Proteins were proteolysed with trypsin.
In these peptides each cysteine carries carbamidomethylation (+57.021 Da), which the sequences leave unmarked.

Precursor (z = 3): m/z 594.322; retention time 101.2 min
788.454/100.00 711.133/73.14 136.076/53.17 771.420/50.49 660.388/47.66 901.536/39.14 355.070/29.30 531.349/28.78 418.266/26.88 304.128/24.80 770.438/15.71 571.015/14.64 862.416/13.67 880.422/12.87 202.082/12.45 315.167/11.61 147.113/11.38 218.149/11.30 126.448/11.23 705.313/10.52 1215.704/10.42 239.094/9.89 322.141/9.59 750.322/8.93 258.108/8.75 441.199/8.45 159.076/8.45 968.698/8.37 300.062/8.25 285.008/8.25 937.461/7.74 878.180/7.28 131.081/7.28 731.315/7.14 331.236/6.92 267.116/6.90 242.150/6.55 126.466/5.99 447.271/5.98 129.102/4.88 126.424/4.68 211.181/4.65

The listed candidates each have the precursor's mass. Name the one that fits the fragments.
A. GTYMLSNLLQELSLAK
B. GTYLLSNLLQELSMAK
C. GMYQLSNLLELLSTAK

Answer: A
For the b and y ions, the match counts are 12 for A, 4 for B and 2 for C.

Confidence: firm, 99%
Peak identities: {"129.102": "y1-H2O+", "131.081": "a2+", "136.076": "immonium Y", "147.113": "y1+", "159.076": "b2+", "202.082": "int(SN)", "218.149": "y2+", "242.150": "int(LQ)", "258.108": "int(QE)", "304.128": "b3-H2O+", "315.167": "int(LSN)", "322.141": "b3+", "331.236": "y3+", "418.266": "y4+", "531.349": "y5+", "660.388": "y6+", "750.322": "b7-NH3+", "770.438": "y7-H2O+", "771.420": "y7-NH3+", "788.454": "y7+", "862.416": "b8-H2O+", "880.422": "b8+", "901.536": "y8+", "1215.704": "y11+"}